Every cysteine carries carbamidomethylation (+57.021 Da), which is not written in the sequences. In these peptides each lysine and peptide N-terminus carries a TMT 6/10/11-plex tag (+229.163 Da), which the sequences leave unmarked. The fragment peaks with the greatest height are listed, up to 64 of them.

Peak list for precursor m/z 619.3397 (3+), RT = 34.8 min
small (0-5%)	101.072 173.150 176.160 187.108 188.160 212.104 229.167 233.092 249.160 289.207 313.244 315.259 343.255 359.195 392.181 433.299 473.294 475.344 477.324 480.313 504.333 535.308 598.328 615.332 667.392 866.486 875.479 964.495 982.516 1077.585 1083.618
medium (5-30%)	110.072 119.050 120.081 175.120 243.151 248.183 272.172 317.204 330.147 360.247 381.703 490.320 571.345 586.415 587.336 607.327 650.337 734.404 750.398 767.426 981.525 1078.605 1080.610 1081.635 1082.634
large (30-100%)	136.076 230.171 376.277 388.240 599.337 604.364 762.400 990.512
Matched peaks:
136.076 → immonium Y
599.337 → b4
230.171 → intact tag
388.240 → b2
762.400 → b5
376.277 → y1
990.512 → b7
604.364 → y3
767.426 → y4
490.320 → y2
734.404 → a5
317.204 → b1
750.398 → y4-NH3
587.336 → y3-NH3
981.525 → y6
571.345 → a4
360.247 → a2
964.495 → y6-NH3
473.294 → y2-NH3
212.104 → internal-PN
392.181 → internal-YLD
875.479 → b6
289.207 → a1
1077.585 → y7-NH3
Leading candidate: SAPNYLDVYNNK 99%
Mods: only the fixed ones; Theoretical neutral mass: 1854.9882 Da; Error: +4.9 ppm; Neutral mass: 1854.997 Da; Residues whose order the peaks leave open: P3-N4

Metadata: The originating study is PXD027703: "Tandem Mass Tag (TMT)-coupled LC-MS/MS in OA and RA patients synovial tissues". The sample analysed here came from Homo sapiens. Synovial tissue lysed in SDT buffer (SDS, Tris, DTT), trypsin digestion, TMT labelling, high pH reversed-phase fractionation into fractions, LC-MS/MS on Q Exactive. Recorded for this sample: run type: fraction series; material: synovial tissue; mixed groups: rheumatoid arthritis pools and osteoarthritis pools; extract: high pH reversed-phase peptide fraction. Enzymatic digestion was performed using trypsin. Fragmentation by HCD; spectra measured on Q Exactive.